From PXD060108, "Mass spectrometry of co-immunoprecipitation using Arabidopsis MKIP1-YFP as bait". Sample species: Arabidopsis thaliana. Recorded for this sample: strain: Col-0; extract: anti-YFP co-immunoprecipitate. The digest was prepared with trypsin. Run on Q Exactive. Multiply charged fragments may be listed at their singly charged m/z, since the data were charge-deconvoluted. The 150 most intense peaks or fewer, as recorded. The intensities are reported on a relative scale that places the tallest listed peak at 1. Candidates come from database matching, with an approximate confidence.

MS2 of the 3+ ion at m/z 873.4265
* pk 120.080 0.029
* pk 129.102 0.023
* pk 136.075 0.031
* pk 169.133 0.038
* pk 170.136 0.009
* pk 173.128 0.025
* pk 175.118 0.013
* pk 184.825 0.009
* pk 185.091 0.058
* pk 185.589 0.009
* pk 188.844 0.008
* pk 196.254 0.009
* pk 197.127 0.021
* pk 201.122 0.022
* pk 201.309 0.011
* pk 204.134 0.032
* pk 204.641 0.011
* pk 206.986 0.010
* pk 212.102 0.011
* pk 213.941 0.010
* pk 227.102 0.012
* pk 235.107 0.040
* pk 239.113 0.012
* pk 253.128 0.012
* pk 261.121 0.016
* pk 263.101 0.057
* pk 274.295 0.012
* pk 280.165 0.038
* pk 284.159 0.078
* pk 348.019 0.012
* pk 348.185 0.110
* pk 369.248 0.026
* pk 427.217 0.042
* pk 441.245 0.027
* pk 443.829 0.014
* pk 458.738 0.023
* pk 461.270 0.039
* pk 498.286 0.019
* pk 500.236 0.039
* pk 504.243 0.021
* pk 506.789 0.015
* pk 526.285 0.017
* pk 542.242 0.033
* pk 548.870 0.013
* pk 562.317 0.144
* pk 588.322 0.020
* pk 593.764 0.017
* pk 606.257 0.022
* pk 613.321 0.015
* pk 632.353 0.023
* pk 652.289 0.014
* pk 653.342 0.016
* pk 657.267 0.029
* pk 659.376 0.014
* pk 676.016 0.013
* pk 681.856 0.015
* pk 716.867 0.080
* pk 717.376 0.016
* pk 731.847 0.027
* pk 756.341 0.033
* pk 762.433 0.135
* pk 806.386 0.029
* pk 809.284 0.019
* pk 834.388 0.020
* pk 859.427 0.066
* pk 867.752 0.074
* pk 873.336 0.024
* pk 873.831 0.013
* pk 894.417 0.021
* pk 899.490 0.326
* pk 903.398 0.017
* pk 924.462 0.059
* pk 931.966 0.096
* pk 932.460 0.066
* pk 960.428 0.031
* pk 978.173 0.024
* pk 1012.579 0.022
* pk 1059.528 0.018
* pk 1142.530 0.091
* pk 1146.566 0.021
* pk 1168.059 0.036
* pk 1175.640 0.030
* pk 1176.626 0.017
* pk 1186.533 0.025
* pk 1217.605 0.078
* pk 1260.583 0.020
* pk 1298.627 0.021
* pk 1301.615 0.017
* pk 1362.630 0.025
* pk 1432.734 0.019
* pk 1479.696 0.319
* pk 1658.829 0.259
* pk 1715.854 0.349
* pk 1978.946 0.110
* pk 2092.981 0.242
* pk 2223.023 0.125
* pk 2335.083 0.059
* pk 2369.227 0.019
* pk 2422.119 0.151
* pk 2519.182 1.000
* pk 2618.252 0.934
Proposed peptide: VPSLEDDFGPEAGEYLHTVTLGSGK (firm, 99%)
Modifications: none
Monoisotopic mass: 2617.2548 Da
Bond coverage: 16 of 24
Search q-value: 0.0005
Neutral mass: 2617.258 Da
Order not fixed by the main ion series: L4-E5, P10-E11, A12-E14, T18-V19, G22-S23, G24-K25
Fragment assignments: 204.134 = y(2), 348.185 = y(4), 461.270 = y(5), 562.317 = y(6), 762.433 = y(8), 899.490 = y(9), 1012.579 = y(10), 506.789 = y(10)++, 1175.640 = y(11), 588.322 = y(11)++, 1432.734 = y(14), 716.867 = y(14)++, 1658.829 = y(16), 1715.854 = y(17), 931.966 = y(18)++, 2092.981 = y(20), 2335.083 = y(22), 1168.059 = y(22)++, 2422.119 = y(23), 2519.182 = y(24), 197.127 = b(2), 284.159 = b(3), 526.285 = b(5), 756.341 = b(7), 903.398 = b(8), 960.428 = b(9), 1186.533 = b(11), 129.102 = y(1)-H2O, 441.245 = y(9)-H2O++, 498.286 = y(10)-NH3++, 169.133 = a(2), 867.752 = parent-NH3+++, 2618.252 = parent, 173.128 = int. SL-CO, 185.091 = int. PS, 201.122 = int. SL, 227.102 = int. PE, 235.107 = int. DF-CO, 239.113 = int. HT, 263.101 = int. DF, 427.217 = int. PSLE, 542.242 = int. PSLED, 657.267 = int. PSLEDD, 120.080 = F immonium, 136.075 = Y immonium, 170.136 = a(2) M+1, 932.460 = y(18)++ M+1